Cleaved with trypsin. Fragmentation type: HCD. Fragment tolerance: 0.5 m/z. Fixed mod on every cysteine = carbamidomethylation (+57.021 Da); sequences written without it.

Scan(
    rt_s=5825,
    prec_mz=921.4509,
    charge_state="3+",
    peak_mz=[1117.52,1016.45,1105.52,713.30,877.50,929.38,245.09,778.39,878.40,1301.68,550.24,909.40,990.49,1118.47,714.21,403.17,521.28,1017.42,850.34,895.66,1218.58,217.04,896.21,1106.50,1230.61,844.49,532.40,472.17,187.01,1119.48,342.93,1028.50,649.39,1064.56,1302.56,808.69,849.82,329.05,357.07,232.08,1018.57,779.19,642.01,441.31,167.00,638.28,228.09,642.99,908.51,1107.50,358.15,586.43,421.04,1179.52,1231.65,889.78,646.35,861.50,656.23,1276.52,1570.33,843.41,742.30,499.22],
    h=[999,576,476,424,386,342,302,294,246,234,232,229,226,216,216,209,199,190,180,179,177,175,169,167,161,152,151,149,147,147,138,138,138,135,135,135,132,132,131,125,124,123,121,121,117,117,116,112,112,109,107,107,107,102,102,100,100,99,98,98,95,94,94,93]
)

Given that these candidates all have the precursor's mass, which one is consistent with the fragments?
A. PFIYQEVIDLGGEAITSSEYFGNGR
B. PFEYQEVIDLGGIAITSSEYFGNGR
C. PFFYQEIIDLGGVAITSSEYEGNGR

A = PFIYQEVIDLGGEAITSSEYFGNGR. Matches (b and y ions) = 19 for A, 11 for B and 7 for C.

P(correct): 99%
Explained peaks:
217.04: a2
232.08: y2
245.09: b2
403.17: y4
521.28: b4
550.24: y5
649.39: b5
713.30: y6
714.21: y6 M+1
778.39: b6
877.50: b7
878.40: b7 M+1
908.51: b17-H2O^2+
929.38: y8
990.49: b8
1016.45: y9
1017.42: y9 M+1
1105.52: b9
1106.50: b9 M+1
1117.52: y10
1118.47: y10 M+1
1218.58: b10
1230.61: y11
1231.65: y11 M+1
1301.68: y12
1302.56: y12 M+1